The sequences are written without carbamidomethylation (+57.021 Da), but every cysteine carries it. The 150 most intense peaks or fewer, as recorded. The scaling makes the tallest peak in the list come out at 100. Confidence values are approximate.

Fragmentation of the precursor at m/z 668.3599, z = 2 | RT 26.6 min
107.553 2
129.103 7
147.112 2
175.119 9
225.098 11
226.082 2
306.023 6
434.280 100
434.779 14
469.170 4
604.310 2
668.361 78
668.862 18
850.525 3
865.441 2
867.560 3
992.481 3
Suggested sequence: SHEDPRVVAAVR - 0.90
Modifications: none
Elemental formula: C56H94N20O18
Precursor mass error: -0.2 ppm
Bonds covered: 3 of 11
Residues the ladder does not order: S1-H2, E3-D4, P5-V11
What each peak is: 175.119: y1, 225.098: b2, 434.280: y8++, 434.779: y8++ M+1, 469.170: b4, 668.361: prec++, 668.862: prec++ M+1, 850.525: y8-NH3, 867.560: y8

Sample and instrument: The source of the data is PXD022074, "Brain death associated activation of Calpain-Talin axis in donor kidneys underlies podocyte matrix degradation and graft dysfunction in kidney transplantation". Origin (species): Homo sapiens. Peptides were produced with trypsin as the protease. Note that the instrument was Q Exactive HF.